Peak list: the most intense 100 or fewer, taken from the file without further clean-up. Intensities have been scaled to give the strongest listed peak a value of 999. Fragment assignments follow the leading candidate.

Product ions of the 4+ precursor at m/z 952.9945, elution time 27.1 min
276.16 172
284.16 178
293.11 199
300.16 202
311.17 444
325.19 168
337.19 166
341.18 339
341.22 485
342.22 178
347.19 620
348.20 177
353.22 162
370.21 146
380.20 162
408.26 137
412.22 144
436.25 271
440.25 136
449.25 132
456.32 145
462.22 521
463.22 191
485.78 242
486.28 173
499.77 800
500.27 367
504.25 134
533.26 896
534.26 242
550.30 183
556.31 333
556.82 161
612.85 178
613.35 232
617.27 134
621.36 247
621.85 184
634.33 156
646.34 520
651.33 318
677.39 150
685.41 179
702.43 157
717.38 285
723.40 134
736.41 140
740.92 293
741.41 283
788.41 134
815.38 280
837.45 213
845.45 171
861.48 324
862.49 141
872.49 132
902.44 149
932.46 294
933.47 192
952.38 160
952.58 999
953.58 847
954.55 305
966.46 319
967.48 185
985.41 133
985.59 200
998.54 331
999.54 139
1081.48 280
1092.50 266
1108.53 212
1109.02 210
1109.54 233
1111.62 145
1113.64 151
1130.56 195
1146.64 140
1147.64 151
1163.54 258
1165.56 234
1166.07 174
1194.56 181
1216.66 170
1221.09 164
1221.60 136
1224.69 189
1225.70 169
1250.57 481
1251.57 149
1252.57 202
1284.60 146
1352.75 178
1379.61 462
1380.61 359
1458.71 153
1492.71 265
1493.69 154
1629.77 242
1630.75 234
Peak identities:
mz,ion
276.16,y2
300.16,int LAD
311.17,int PVN
337.19,b3
347.19,y3
348.20,int PLH
370.21,int LQQ
408.26,a4
412.22,int PVNT
436.25,b4
449.25,int TPLH
462.22,y4
463.22,y4 M+1
499.77,b9²⁺
500.27,b9²⁺ M+1
533.26,y5
534.26,y5 M+1
550.30,b5
556.31,b10²⁺
612.85,b11²⁺
613.35,b11²⁺ M+1
617.27,y12-NH3²⁺
634.33,b6-NH3
646.34,y6
702.43,int PLHLLQ
717.38,y7
740.92,b13²⁺
815.38,y15²⁺
845.45,y8
861.48,b8
862.49,b8 M+1
932.46,y9
933.47,y9 M+1
998.54,b9
999.54,b9 M+1
1092.50,y10
1108.53,y21²⁺
1109.02,y21²⁺ M+1
1111.62,b10
1163.54,y11
1224.69,b11
1225.70,b11 M+1
1250.57,y12
1251.57,y12 M+1
1252.57,y12 M+2
1284.60,y24-NH3²⁺
1352.75,b12
1379.61,y13
1380.61,y13 M+1
1492.71,y14
1629.77,y15
Interpretation: [Gln->pyro-Glu]-QKPVNTPLHLLQQLSGSLLEHLESAC[Carbamidomethyl]SQALADAEK
Confidence: 99%
Modifications: cyclisation to pyroglutamate on the N-terminus and carbamidomethylation on C26; Calculated mass: 3807.9465 Da; Precursor mass error: +0.6 ppm; Explained intensity: 56%

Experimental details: enzyme=trypsin. Spectra from Q Exactive, fragmentation method HCD.